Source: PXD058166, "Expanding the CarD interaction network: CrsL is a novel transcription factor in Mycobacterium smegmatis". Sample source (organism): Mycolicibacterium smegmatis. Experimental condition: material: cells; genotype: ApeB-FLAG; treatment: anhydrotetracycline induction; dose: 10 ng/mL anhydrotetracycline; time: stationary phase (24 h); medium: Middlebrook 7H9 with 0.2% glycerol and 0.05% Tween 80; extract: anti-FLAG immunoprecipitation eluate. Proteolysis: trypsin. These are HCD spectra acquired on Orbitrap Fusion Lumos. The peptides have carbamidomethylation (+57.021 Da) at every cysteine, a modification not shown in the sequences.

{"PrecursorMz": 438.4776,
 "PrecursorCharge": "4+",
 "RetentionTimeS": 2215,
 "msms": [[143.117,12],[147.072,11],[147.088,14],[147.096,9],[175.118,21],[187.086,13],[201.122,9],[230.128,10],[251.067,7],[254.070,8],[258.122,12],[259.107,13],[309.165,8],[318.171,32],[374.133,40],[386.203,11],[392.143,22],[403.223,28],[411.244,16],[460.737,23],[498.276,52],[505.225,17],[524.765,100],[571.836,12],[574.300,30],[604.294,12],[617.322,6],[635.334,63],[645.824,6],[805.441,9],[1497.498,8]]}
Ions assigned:
y_1: 175.118
y_3: 411.244
y_4: 498.276
y_5: 635.334
y_5^2: 318.171
y_7: 805.441
y_7^2: 403.223
y_8^2: 460.737
y_10^2: 524.765
y_11^2: 574.300
b_3: 392.143
b_4: 505.225
b_5: 604.294
y_5-H2O: 617.322
y_5-H2O^2: 309.165
b_2-H2O: 259.107
b_3-H2O: 374.133
First choice: EFDLVVGADGLHSHVR
Estimated probability: 0.99
PTMs: none
Elemental formula: C77H119N23O24
Calculated monoisotopic mass: 1749.8798 Da
Bond coverage: 10 of 15
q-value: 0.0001
Protein match: Monooxygenase (MSMEG_1980, A0QTV6)
Protein positions: 146-161
Organism: Mycolicibacterium smegmatis
Precursor neutral mass: 1749.881 Da
Stretches of unproven order: E1-D3, G7-A8, G10-L11, H14-V15